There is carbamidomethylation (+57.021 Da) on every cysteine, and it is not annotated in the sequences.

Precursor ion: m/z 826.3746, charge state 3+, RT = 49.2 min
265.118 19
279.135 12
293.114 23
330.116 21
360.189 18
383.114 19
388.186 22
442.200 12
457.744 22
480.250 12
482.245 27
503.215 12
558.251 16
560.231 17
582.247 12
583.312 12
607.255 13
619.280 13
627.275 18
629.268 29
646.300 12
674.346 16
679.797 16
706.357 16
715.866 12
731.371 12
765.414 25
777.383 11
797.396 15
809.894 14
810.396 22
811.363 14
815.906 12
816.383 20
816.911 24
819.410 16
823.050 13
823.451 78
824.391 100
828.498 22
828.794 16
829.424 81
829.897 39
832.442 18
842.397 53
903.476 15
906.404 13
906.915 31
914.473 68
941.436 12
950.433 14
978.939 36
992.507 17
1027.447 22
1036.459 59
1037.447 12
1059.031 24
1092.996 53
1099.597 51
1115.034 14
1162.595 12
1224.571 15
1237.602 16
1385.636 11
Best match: EYLDGSEPTNFM(ox)YPSAVEHFK (confidence 90%)
Modifications: oxidation on M12; Chemical formula: C112H157N25O37S; Precursor error: +5.1 ppm; Bond coverage: 8 of 20; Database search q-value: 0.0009
Matched peaks: 914.473 is y8; 1036.459 is y18^2; 1092.996 is y19^2; 842.397 is y14^2; 978.939 is y17^2; 906.915 is y15^2; 293.114 is b2; 810.396 is y14-64^2; 457.744 is y8^2; 388.186 is b3-18; 1027.447 is y18-18^2; 265.118 is a2; 560.231 is b5-18; 1224.571 is y10; 950.433 is y16^2; 607.255 is internal PTNFM(ox); 503.215 is b4-18; 941.436 is y16-18^2

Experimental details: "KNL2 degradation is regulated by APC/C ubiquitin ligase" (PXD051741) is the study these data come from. The analysed material came from Arabidopsis thaliana. The sample: extract: IgG bead affinity purification, in-gel tryptic digest. enzyme=trypsin. The spectra were recorded on maXis.